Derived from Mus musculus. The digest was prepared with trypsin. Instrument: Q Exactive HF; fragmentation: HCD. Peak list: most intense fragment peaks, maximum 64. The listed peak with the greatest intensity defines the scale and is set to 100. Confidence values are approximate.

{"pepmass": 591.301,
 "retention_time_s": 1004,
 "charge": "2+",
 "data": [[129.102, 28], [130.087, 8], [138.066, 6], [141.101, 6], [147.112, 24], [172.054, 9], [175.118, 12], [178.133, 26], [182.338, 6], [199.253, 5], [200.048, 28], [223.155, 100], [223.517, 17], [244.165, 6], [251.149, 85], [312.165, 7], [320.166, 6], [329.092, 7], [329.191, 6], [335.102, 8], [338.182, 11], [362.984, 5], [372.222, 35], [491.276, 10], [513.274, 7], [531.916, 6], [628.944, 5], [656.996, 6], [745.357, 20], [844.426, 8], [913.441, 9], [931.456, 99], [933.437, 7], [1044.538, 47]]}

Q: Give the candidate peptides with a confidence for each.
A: HLSVSSQNPGR (99%)

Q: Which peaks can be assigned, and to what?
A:
m/z 175.118: y1
m/z 329.191: y3
m/z 745.357: y7
m/z 844.426: y8
m/z 931.456: y9
m/z 1044.538: y10
m/z 251.149: b2
m/z 338.182: b3
m/z 312.165: y3-NH3
m/z 913.441: y9-H2O
m/z 933.437: b9-NH3
m/z 223.155: a2

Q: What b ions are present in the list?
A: b2 and b3.

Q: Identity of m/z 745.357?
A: m/z 745.357, ion y7, the last 7 residues (SSQNPGR), charge 1+.

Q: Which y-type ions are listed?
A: y1, y3, y7, y8, y9 and y10.

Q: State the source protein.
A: Mitogen-activated protein kinase kinase kinase 3 (Map3k3, Q61084), residues 164 to 174.